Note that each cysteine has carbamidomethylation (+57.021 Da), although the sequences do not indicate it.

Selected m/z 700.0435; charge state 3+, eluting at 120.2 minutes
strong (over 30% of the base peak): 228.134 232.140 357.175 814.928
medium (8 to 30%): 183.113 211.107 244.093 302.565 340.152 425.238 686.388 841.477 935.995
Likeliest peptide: LNEIEQIADEITIIRDGR
Confidence: strong
Modified residues: none; Chemical formula: C89H152N26O32; Monoisotopic mass: 2097.1066 Da; Precursor error: +1.0 ppm; Share of listed intensity explained: 86%; Order not fixed by the main ion series: L1-N2, E5-Q6, I7-D16, G17-R18
Peak assignments: b2-17 at 211.11; b2 at 228.13; y2 at 232.14; internal NE at 244.09; b3-17 at 340.15; b3 at 357.18; y12(2+) at 686.39; y14(2+) at 814.93; y16(2+) at 936.00

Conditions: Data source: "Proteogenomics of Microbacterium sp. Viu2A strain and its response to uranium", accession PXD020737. Organism: Microbacterium sp. Proteins separated briefly by SDS-PAGE, excised as polyacrylamide bands, trypsin-digested; peptides analysed by nanoLC-MS/MS on a Q Exactive HF with a 180-min gradient. Sample conditions: strain: Viu2A. Peptides were produced with trypsin as the protease. Instrument | Q Exactive HF.